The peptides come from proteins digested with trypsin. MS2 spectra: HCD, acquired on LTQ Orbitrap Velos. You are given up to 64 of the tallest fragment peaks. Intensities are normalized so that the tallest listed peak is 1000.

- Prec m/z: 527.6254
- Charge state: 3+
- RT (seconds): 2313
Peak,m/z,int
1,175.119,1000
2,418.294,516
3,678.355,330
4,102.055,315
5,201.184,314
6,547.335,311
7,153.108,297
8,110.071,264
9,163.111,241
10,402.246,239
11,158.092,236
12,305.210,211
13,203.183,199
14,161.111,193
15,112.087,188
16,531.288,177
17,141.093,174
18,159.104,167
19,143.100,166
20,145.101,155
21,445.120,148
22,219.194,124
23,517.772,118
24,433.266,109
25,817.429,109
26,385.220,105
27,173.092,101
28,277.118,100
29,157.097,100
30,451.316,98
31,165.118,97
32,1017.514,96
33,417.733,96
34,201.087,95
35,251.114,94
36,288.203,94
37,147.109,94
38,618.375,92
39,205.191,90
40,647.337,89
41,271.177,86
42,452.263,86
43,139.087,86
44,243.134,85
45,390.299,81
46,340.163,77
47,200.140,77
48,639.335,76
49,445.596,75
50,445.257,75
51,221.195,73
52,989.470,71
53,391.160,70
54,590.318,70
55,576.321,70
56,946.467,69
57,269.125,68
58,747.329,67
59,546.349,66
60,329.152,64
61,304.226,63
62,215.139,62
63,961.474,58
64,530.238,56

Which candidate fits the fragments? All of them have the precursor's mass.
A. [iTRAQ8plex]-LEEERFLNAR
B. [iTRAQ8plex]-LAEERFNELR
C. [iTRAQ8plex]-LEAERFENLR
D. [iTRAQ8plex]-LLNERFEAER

C, i.e. [iTRAQ8plex]-LEAERFENLR. The b and y ions that match come to 4 for A, 9 for B, 13 for C and 2 for D.

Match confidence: 99%
Peak identities:
102.055 → Imm-E
112.087 → Imm-R-NH3
158.092 → y1-NH3
173.092 → int. EA-CO
175.119 → y1
201.087 → int. EA
271.177 → y2-NH3
277.118 → int. FE
288.203 → y2
305.210 → whole tag
385.220 → y3-NH3
390.299 → a1
391.160 → int. FEN
402.246 → y3
417.733 → y6++
418.294 → b1
452.263 → b5++
517.772 → y8++
531.288 → y4
547.335 → b2
590.318 → b7++
618.375 → b3
647.337 → b8++
678.355 → y5
817.429 → y6-NH3
946.467 → y7-NH3
1017.514 → y8-NH3